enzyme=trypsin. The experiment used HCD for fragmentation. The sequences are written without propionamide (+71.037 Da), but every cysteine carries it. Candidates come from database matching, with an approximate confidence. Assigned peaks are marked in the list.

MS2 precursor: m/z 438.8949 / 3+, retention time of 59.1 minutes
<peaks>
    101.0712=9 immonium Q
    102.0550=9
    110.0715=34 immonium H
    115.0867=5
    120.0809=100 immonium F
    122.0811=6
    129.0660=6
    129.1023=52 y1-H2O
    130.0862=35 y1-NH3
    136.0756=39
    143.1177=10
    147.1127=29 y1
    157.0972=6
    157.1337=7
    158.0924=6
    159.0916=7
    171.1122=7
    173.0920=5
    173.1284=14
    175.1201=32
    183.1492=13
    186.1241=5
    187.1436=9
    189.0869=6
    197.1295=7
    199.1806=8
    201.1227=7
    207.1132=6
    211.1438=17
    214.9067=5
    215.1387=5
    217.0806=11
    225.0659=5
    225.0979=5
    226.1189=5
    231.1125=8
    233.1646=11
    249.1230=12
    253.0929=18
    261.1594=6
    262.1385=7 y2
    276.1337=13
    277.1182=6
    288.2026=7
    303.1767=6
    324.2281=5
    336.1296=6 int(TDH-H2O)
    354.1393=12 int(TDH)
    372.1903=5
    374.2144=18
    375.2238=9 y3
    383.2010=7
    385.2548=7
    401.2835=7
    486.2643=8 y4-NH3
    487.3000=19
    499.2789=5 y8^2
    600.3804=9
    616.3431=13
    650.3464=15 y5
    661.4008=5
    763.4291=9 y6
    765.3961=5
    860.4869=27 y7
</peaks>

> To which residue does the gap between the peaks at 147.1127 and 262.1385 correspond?
For a gap of 115.0258, the match is aspartate (D), with residue mass 115.0269.

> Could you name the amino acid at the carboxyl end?
It is lysine (K).

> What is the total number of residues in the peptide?
Residue count: 11.

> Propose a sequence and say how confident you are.
TTDHPLFQLDK [99%]